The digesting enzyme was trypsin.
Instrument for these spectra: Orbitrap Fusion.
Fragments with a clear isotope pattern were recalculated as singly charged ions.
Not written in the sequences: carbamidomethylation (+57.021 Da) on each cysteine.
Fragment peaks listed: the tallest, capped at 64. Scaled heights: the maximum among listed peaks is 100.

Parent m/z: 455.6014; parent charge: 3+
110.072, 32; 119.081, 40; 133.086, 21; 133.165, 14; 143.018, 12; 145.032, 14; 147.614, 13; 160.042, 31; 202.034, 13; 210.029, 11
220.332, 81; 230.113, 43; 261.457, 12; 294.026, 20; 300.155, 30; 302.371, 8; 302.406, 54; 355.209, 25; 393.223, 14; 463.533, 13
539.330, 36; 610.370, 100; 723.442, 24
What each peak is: y3+ +HAK 355.209, y5+ +AL 539.330, y6+ +A 610.370, b2+ +TQ 230.113, LGE internal 300.155, AALH internal 393.223, H immonium 110.072
Assignment: TQLGELIAALHAK [90%]
Chemical formula: C61H105N17O18 | Calculated monoisotopic mass: 1363.7823 Da | Mass error: +0.0 ppm | Explained intensity: 42%